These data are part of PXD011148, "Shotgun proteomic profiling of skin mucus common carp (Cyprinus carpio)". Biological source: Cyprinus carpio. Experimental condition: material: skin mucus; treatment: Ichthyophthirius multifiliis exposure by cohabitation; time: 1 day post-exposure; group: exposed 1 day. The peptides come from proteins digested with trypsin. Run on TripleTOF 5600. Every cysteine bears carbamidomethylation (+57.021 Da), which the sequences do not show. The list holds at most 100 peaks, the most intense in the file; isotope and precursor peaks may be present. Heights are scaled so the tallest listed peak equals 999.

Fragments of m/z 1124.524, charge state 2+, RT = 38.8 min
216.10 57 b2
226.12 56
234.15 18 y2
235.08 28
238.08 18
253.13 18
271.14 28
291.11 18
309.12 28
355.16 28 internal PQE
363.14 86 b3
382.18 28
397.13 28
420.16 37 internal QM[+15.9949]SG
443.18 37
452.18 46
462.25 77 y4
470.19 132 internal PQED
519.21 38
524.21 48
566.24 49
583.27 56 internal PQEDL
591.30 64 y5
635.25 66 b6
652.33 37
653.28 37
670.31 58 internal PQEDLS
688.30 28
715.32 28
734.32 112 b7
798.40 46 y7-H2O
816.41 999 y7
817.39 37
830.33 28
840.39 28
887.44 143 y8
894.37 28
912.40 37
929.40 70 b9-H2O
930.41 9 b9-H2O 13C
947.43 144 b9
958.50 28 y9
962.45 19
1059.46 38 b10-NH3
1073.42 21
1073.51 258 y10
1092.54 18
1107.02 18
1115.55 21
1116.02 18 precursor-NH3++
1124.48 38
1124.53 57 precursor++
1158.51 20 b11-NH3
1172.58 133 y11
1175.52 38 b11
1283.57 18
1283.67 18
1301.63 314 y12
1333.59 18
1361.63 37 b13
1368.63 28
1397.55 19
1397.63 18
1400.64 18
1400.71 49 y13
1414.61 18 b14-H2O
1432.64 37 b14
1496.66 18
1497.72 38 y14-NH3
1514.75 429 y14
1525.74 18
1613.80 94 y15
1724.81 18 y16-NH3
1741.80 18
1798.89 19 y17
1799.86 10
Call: SQM[+15.9949]SGQVNVEVDAAPQEDLSK (very high)
Formula: C91H150N26O38S | Calculated mass: 2247.0325 Da | Explained intensity: 78% | Bond coverage: 15 of 20 | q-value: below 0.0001